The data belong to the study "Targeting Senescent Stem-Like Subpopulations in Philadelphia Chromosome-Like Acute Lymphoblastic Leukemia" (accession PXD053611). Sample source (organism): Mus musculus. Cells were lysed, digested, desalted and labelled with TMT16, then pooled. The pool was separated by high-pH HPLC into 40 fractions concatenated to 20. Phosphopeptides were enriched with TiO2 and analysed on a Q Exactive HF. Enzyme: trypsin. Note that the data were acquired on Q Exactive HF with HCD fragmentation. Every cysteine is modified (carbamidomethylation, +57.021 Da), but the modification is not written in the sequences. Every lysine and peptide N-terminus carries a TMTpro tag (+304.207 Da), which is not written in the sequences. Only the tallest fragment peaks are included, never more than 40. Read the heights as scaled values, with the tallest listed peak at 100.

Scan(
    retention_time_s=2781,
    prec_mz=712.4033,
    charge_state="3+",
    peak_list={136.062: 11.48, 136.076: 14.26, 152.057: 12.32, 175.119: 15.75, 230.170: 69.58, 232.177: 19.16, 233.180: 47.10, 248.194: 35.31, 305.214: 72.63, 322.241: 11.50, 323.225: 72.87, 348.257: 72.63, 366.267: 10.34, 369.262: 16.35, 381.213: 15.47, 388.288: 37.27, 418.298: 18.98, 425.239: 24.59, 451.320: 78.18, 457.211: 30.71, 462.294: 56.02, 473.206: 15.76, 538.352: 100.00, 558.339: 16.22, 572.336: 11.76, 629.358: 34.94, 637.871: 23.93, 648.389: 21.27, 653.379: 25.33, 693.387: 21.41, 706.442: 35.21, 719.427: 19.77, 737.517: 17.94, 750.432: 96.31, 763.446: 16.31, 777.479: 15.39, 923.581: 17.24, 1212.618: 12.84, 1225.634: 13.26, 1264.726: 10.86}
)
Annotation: {"y1": 451.320, "y2": 538.352, "y3": 653.379, "y4": 750.432, "y8": 1212.618, "b1": 737.517, "b1^2+": 369.262, "b3": 923.581, "b3^2+": 462.294, "b5^2+": 572.336, "b6^2+": 629.358, "b7^2+": 693.387, "Y immonium": 136.076, "whole tag": 305.214}
Rank 1: KADGYNQPDSK
Match probability: 0.99
Competing matches: nothing close
Chemical formula: C75[13C]21H154N18[15N]6O29
Calculated mass: 2134.1840 Da
Bonds covered: 8 of 10
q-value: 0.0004
Protein: Heterogeneous nuclear ribonucleoprotein Q (Hnrnpr, Q8VHM5)
Location: 573-583
Taxon: Mus musculus
Neutral mass: 2134.188 Da